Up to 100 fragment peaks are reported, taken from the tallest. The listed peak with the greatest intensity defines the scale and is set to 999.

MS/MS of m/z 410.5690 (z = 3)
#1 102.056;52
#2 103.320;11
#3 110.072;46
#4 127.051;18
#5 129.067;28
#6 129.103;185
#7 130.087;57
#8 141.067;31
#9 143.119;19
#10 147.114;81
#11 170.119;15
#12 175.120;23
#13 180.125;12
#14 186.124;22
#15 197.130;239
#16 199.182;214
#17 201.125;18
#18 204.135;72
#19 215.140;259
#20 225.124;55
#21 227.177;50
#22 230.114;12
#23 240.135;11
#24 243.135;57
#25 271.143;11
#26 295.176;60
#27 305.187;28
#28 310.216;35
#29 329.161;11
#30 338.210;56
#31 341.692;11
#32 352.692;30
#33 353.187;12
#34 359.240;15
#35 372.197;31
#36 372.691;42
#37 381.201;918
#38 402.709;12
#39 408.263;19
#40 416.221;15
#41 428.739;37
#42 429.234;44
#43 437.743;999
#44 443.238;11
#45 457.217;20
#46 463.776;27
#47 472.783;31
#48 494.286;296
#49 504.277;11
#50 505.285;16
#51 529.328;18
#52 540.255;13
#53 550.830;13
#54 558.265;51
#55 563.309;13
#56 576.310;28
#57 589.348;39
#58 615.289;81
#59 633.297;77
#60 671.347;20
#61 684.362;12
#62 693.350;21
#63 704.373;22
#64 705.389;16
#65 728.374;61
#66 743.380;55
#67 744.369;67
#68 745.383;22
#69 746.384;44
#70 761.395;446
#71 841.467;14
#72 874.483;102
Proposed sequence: ELILGDRQTGK, 0.50 or ELIIGDRQTGK, 0.50
Mass alone cannot separate the I and L versions.
Observed mass: 1228.685 Da
Peaks accounted for (top candidate): 102.06 -> a(1), 129.10 -> y(1)-H2O, 130.09 -> y(1)-NH3, 147.11 -> y(1), 186.12 -> y(2)-H2O, 199.18 -> internal-LI-CO, 204.14 -> y(2), 215.14 -> a(2), 225.12 -> b(2)-H2O, 227.18 -> internal-LI, 230.11 -> internal-QT, 243.14 -> b(2), 295.18 -> y(5)^2, 305.19 -> y(3), 329.16 -> internal-GDR, 338.21 -> b(3)-H2O, 352.69 -> y(6)^2, 372.20 -> y(7)-H2O^2, 372.69 -> y(7)-NH3^2, 381.20 -> y(7)^2, 416.22 -> y(4)-NH3, 428.74 -> y(8)-H2O^2, 429.23 -> y(8)-NH3^2, 437.74 -> y(8)^2, 443.24 -> internal-RQTG, 457.22 -> internal-GDRQ, 494.29 -> y(9)^2, 550.83 -> y(10)^2, 589.35 -> y(5), 704.37 -> y(6), 743.38 -> y(7)-H2O, 744.37 -> y(7)-NH3, 761.40 -> y(7), 874.48 -> y(8)

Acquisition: The peptides result from digestion with trypsin. Spectra from Orbitrap Exploris 480, fragmentation method HCD.